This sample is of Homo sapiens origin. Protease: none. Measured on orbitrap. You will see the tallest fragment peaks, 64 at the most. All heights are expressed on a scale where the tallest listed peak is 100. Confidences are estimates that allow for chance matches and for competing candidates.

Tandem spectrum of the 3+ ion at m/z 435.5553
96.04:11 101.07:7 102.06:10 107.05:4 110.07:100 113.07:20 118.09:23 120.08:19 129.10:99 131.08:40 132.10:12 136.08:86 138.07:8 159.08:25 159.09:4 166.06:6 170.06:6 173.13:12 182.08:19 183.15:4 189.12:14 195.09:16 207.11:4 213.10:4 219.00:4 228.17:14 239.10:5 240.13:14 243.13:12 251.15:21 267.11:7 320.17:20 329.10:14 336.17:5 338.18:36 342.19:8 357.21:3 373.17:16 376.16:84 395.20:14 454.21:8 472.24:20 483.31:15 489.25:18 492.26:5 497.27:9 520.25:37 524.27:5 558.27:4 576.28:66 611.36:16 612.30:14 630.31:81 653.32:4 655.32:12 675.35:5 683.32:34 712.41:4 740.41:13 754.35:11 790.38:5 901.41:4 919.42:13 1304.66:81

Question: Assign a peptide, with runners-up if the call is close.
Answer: GTVKEDVSLHGY
Estimated confidence: very high
Alternatives: n/a

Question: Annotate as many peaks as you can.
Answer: imm H (110.07); imm Y (136.08); y3 (376.16); b6 (630.31); p (1304.66); y5 (576.28); a2 (131.08); internal SLH (338.18); b2 (159.08); internal LH (251.15); internal VKED (472.24); internal SLH-H2O (320.17); y1 (182.08); y4 (489.25); internal HG (195.09); internal KED (373.17); b6-H2O (612.30); internal SLHG (395.20); b3-H2O (240.13); internal VK (228.17); y8 (919.42); imm E (102.06); b5-H2O (497.27); y7 (790.38); y9++ (524.27); y2 (239.10); y6 (675.35); y8-H2O (901.41); y5-H2O (558.27); internal VKE (357.21)

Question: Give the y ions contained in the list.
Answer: y1, y2, y3, y4, y5, y6, y7, y8 and y9.

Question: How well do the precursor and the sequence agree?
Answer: Compared with the calculated m/z (435.5542), the error amounts to +2.5 ppm.